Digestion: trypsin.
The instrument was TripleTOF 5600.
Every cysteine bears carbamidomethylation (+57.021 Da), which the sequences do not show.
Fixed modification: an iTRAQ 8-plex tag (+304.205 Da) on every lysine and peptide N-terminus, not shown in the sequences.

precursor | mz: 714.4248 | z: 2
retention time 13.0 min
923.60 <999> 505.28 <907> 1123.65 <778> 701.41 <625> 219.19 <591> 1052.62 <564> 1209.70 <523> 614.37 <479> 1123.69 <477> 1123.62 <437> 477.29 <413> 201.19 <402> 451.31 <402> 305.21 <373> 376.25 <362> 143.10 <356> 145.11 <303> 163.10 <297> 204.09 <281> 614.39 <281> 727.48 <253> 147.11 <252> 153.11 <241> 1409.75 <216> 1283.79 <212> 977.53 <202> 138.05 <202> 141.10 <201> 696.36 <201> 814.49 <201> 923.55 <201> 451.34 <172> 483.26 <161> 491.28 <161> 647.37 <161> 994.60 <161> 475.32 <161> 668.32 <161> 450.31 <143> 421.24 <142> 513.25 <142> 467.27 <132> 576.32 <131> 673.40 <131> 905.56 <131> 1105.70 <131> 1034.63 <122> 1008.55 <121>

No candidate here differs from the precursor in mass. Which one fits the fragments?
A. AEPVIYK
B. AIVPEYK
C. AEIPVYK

Best fit: A

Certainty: good, 85%
Assigned peaks: 305.21 is cleaved tag, 376.25 is b1, 451.31 is y1, 477.29 is a2, 505.28 is b2, 614.37 is y2, 701.41 is b4, 727.48 is y3, 814.49 is b5, 923.60 is y5, 977.53 is b6, 1034.63 is y6-18, 1052.62 is y6